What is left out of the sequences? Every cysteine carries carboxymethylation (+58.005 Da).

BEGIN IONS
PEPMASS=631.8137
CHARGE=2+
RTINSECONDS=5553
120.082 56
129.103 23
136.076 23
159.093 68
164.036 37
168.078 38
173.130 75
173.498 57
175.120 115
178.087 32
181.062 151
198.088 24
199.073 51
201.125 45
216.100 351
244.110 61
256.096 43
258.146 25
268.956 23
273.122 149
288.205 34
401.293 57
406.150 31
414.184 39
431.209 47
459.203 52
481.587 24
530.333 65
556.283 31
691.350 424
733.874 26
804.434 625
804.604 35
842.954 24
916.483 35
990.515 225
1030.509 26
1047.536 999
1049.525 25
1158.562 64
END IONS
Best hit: SQGWLCELLR [99%]
Modifications: only the fixed ones
Chemical formula: C55H87N15O17S
Theoretical neutral mass: 1261.6125 Da
Mass error: +0.3 ppm
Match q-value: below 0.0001
Residues the ladder does not order: S1-Q2
Marked peaks: 1047.536 = y8; 804.434 = y6; 691.350 = y5; 216.100 = b2; 990.515 = y7; 273.122 = b3; 175.120 = y1; 159.093 = imm W; 530.333 = y4; 1158.562 = y9-17; 244.110 = int GW; 401.293 = y3; 459.203 = b4; 199.073 = b2-17; 431.209 = a4; 256.096 = b3-17; 288.205 = y2; 1030.509 = y8-17; 198.088 = b2-18

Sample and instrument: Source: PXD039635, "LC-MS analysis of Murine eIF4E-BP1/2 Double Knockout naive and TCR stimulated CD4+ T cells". Sample from Mus musculus. Recorded for this sample: material: CD4+ T cells. Proteolysis: trypsin. Mass spectrometer: Orbitrap Fusion.